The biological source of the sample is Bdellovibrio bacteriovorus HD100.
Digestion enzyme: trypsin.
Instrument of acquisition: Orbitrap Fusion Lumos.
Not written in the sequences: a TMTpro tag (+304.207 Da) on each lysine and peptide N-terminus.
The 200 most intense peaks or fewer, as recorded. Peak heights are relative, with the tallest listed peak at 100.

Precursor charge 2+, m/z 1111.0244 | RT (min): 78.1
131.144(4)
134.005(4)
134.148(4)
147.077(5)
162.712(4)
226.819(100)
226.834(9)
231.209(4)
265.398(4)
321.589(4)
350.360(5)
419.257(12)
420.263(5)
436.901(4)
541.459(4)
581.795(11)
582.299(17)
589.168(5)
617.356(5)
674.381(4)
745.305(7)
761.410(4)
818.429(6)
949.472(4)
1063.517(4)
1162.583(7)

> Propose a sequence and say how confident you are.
{"NPTGSGMNVFDYSSEAIQ": "very strong"}

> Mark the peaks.
131.144,reporter ion
134.148,reporter ion
147.077,y1
419.257,b1
420.263,b1 isotope
617.356,b3
674.381,b4
761.410,b5
818.429,b6
949.472,b7
1063.517,b8
1162.583,b9

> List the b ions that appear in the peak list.
b1, b3, b4, b5, b6, b7, b8 and b9.